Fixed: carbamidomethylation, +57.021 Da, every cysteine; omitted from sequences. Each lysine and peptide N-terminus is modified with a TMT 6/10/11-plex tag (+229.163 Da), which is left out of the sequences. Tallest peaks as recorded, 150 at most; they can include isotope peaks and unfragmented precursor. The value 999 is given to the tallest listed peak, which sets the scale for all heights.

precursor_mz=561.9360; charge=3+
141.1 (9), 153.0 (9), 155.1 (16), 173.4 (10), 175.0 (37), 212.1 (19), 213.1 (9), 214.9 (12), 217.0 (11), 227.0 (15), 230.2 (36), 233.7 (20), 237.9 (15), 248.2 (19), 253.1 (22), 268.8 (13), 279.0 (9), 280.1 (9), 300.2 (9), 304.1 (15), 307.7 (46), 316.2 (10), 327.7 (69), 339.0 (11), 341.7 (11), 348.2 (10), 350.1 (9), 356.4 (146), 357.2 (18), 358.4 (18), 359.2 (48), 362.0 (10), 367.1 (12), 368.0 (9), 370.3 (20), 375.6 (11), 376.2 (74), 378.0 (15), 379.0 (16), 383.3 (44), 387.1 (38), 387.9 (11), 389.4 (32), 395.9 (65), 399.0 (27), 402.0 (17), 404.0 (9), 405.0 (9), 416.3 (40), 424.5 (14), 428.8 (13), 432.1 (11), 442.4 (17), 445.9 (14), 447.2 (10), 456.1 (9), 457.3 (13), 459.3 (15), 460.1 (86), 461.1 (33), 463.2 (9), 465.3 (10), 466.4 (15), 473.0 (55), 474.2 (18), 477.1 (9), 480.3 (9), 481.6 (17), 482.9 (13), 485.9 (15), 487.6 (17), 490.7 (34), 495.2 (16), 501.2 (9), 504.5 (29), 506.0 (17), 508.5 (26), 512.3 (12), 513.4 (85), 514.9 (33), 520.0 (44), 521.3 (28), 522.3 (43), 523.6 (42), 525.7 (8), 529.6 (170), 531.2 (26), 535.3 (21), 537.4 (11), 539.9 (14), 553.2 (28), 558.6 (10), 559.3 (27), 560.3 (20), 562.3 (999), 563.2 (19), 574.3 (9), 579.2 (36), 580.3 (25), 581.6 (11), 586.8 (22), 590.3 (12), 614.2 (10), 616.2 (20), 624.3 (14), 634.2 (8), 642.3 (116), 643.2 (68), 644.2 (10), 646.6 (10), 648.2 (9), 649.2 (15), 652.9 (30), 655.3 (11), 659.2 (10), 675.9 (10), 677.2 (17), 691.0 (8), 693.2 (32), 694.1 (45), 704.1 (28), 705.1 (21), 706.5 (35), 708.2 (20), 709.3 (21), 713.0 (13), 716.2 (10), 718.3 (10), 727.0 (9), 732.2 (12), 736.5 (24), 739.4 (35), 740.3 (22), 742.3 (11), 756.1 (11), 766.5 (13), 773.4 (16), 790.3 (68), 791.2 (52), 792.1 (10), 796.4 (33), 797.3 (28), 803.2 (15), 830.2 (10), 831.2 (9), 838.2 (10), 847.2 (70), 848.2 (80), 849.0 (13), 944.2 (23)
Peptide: ETVT[Phospho]PGPNFQER (95%)
Formula: C67[13C]4H112N18[15N]O26P; Monoisotopic mass: 1682.7868 Da; Mass error: -0.4 ppm; Bonds covered: 10 of 11; Organism: Homo sapiens; Precursor neutral mass: 1682.786 Da; Stretches of unproven order: F9-Q10
Fragment assignments: 529.6 [precursor-H3PO4³⁺]; 642.3 [b4-H3PO4 or b10-H3PO4²⁺]; 460.1 [b2]; 847.2 [y7]; 790.3 [y6]; 395.9 [y6²⁺]; 473.0 [y8²⁺]; 359.2 [b1]; 175.0 [y1]; 579.2 [y4]; 739.4 [b5-H3PO4]; 706.5 [b11-H3PO4²⁺]; 461.1 [b2+i]; 693.2 [y5]; 553.2 [b8²⁺]; 559.3 [b3]; 531.2 [a3]; 944.2 [y8]; 304.1 [y2]

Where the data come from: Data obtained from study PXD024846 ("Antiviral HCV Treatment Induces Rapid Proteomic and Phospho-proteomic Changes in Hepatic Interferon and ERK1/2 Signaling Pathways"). Derived from Homo sapiens. Sample conditions: material: liver biopsy; clinical group: chronic hepatitis C virus infection; treatment: before and after direct-acting antiviral therapy mixed in TMT plex. Analysis was carried out on Orbitrap Fusion. The fragment scans are low resolution (about ±0.5 m/z).